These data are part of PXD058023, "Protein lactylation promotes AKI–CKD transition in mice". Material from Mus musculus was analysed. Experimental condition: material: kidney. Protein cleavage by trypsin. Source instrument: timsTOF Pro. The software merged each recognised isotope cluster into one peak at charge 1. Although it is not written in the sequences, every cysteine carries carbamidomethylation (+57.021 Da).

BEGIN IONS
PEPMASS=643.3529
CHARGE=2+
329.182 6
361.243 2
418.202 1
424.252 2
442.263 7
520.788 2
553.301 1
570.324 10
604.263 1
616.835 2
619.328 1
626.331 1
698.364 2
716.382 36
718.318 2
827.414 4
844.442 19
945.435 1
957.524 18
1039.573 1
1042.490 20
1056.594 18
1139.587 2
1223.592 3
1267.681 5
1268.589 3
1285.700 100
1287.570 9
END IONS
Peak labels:
361.243,y_2
619.328,y_4
716.382,y_5
844.442,y_6
957.524,y_7
1056.594,y_8
329.182,b_3
442.263,b_4
570.324,b_5
1139.587,b_9
698.364,y_5-H2O
827.414,y_6-NH3
1039.573,y_8-NH3
424.252,b_4-H2O
553.301,b_5-NH3
1285.700,precursor
Putative peptide: TQVLQPEEK(hib)K 90%
Modifications: hydroxyisobutyrylation on K9 | Chemical formula: C56H96N14O20 | Calculated mass: 1284.6925 Da | Precursor mass error: -1.0 ppm | Share of listed intensity explained: 82% | Bonds covered: 7 of 9 | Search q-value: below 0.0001 | Organism: Mus musculus | Observed mass: 1284.691 Da | Order taken from the database: T1-Q2